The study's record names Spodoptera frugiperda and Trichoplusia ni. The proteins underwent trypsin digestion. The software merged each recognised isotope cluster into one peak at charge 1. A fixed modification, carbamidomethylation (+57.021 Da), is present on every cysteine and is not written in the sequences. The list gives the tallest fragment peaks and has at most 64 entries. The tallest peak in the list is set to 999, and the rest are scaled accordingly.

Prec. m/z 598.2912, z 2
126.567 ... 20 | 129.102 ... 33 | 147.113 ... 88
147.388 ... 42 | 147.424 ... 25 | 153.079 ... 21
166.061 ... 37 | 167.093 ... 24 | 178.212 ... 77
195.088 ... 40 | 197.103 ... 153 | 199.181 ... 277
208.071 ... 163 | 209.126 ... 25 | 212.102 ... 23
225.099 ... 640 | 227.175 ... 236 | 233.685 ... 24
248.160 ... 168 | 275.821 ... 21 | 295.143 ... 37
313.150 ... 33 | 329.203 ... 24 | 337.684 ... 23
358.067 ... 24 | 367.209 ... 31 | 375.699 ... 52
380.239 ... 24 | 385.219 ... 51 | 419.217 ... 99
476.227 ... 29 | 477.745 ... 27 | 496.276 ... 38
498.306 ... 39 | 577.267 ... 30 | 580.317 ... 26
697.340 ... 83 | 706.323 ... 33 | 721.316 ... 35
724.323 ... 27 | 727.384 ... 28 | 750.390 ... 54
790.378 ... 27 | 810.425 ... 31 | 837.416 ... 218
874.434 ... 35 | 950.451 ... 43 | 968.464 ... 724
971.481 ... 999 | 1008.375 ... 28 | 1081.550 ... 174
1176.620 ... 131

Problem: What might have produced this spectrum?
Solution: SHPNTYTFTK (confidence 0.98)

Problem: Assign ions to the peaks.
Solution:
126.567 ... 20 ? | 129.102 ... 33 y1-18 | 147.113 ... 88 y1
147.388 ... 42 ? | 147.424 ... 25 ? | 153.079 ... 21 ?
166.061 ... 37 ? | 167.093 ... 24 ? | 178.212 ... 77 ?
195.088 ... 40 ? | 197.103 ... 153 a2 | 199.181 ... 277 ?
208.071 ... 163 ? | 209.126 ... 25 ? | 212.102 ... 23 ?
225.099 ... 640 b2 | 227.175 ... 236 ? | 233.685 ... 24 ?
248.160 ... 168 y2 | 275.821 ... 21 ? | 295.143 ... 37 ?
313.150 ... 33 int PNT | 329.203 ... 24 ? | 337.684 ... 23 ?
358.067 ... 24 ? | 367.209 ... 31 ? | 375.699 ... 52 ?
380.239 ... 24 ? | 385.219 ... 51 ? | 419.217 ... 99 ?
476.227 ... 29 ? | 477.745 ... 27 ? | 496.276 ... 38 y4
498.306 ... 39 ? | 577.267 ... 30 ? | 580.317 ... 26 ?
697.340 ... 83 ? | 706.323 ... 33 ? | 721.316 ... 35 ?
724.323 ... 27 ? | 727.384 ... 28 ? | 750.390 ... 54 ?
790.378 ... 27 ? | 810.425 ... 31 ? | 837.416 ... 218 ?
874.434 ... 35 y7 | 950.451 ... 43 ? | 968.464 ... 724 ?
971.481 ... 999 y8 | 1008.375 ... 28 ? | 1081.550 ... 174 ?
1176.620 ... 131 ?

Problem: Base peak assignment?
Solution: mz=971.481; ion=y8; description=the last 8 residues (PNTYTFTK), charge 1+